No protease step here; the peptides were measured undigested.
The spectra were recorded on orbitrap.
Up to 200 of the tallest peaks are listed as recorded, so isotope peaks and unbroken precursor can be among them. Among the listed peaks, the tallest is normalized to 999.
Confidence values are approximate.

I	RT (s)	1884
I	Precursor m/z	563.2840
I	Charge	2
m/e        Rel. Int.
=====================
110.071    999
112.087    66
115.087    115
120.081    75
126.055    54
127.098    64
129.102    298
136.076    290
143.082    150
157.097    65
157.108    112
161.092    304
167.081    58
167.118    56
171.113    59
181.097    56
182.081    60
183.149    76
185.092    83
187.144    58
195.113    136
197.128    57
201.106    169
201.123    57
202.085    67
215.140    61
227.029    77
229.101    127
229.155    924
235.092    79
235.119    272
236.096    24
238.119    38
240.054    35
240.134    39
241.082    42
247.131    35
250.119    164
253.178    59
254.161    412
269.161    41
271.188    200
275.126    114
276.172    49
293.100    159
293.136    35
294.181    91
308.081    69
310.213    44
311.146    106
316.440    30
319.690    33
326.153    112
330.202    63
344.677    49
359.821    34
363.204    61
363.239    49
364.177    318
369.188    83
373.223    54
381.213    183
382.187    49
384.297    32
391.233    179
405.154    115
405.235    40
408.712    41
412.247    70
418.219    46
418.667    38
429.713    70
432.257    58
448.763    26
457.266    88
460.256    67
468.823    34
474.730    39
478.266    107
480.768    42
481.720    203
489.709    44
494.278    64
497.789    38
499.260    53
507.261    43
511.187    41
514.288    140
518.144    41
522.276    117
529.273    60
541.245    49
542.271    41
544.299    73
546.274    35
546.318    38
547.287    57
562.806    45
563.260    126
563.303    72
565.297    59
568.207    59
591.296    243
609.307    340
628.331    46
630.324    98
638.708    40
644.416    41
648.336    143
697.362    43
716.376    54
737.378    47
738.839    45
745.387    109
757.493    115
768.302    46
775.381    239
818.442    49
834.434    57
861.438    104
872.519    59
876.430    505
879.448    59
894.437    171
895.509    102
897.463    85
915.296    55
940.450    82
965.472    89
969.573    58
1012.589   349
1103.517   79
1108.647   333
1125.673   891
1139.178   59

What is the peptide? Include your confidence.
MPPPVSPSTAAA
Match probability: 99%

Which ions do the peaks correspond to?
y2-H2O: 143.082
y2: 161.092
a2: 201.106
b2: 229.101
b3: 326.153
a5: 494.278
b5: 522.276
b6-H2O: 591.296
b6: 609.307
b8-H2O: 775.381
b9-H2O: 876.430
y10-H2O: 879.448
b9: 894.437
y10: 897.463
b10: 965.472

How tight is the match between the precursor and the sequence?
Compared with the calculated m/z (563.2841), the error amounts to -0.1 ppm.

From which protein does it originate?
Protein PRRC1 (PRRC1, Q96M27), residues 90 to 101.

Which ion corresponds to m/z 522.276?
m/z 522.276 represents b5, namely the first 5 residues (MPPPV), charge 1+.

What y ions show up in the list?
y2 and y10.